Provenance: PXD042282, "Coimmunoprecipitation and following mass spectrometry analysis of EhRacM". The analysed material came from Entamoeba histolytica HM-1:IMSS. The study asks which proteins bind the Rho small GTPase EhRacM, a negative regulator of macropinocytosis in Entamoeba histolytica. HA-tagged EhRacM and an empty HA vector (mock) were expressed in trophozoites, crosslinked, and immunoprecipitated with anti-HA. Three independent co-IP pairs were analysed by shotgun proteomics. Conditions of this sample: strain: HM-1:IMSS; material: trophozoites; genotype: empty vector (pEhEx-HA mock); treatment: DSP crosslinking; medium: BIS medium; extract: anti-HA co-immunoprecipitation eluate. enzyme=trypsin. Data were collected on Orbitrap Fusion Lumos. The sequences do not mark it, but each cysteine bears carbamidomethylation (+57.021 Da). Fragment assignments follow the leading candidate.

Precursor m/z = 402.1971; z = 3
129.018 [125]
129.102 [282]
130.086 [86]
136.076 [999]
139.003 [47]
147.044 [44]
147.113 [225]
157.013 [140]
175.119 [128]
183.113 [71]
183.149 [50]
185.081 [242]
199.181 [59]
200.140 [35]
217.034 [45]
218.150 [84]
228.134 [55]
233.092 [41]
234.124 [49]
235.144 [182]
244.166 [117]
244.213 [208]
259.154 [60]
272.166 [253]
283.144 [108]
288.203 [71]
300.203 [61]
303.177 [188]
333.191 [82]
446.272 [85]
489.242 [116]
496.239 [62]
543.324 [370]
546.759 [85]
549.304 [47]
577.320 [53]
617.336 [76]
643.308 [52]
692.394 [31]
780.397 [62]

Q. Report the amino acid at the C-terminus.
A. It is arginine (R).

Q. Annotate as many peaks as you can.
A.
175.119 y1
303.177 y2
489.242 y4
617.336 y5
780.397 y6
136.076 imm. Y

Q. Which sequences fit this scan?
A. YNFYKADQR (0.99)

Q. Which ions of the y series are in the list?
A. y1, y2, y4, y5 and y6.

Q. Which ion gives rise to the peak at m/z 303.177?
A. m/z 303.177: y2, the last 2 residues (QR), charge 1+.

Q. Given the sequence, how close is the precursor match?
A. Calculation gives m/z 402.1964, hence an error of +1.8 ppm.